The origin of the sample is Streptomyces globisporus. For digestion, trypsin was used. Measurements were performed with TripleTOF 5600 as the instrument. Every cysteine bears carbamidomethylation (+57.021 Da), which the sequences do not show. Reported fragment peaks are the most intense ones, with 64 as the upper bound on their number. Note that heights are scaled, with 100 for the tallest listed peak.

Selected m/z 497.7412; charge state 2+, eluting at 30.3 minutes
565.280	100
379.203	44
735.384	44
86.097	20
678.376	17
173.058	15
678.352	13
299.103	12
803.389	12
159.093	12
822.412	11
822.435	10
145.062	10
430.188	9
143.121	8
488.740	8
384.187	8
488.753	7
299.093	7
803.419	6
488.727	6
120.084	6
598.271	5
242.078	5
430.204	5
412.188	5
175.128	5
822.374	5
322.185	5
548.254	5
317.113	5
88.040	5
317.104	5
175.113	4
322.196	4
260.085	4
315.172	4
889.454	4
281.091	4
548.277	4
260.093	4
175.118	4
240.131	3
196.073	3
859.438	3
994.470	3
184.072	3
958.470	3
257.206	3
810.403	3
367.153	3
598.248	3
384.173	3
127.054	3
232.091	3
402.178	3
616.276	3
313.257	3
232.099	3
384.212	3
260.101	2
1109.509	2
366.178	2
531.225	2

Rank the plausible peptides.
DGSGLWGFR
Confidence in the match: 99%

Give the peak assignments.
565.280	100 y(4)
379.203	44 y(3)
735.384	44 y(6)
86.097	20 L/I immonium
678.376	17 y(5)
173.058	15 b(2)
678.352	13 unknown
299.103	12 b(4)-H2O
803.389	12 unknown
159.093	12 W immonium
822.412	11 unknown
822.435	10 y(7)
145.062	10 a(2)
430.188	9 b(5)
143.121	8 unknown
488.740	8 precursor-H2O 2+
384.187	8 unknown
488.753	7 unknown
299.093	7 unknown
803.419	6 unknown
488.727	6 unknown
120.084	6 unknown
598.271	5 b(6)-H2O
242.078	5 b(3)-H2O
430.204	5 unknown
412.188	5 b(5)-H2O
175.128	5 unknown
822.374	5 unknown
322.185	5 y(2)
548.254	5 y(4)-NH3
317.113	5 b(4)
88.040	5 a(1)
317.104	5 unknown
175.113	4 unknown
322.196	4 unknown
260.085	4 b(3)
315.172	4 unknown
889.454	4 unknown
281.091	4 unknown
548.277	4 unknown
260.093	4 unknown
175.118	4 y(1)
240.131	3 unknown
196.073	3 unknown
859.438	3 unknown
994.470	3 precursor
184.072	3 unknown
958.470	3 unknown
257.206	3 unknown
810.403	3 unknown
367.153	3 unknown
598.248	3 unknown
384.173	3 unknown
127.054	3 unknown
232.091	3 a(3)
402.178	3 unknown
616.276	3 b(6)
313.257	3 unknown
232.099	3 unknown
384.212	3 unknown
260.101	2 unknown
1109.509	2 unknown
366.178	2 unknown
531.225	2 unknown

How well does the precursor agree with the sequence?
From the calculated m/z, 497.7407, an error of +1.0 ppm follows.

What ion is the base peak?
Ion: y(4). m/z: 565.280. Corresponds to the last 4 residues (WGFR), charge 1+.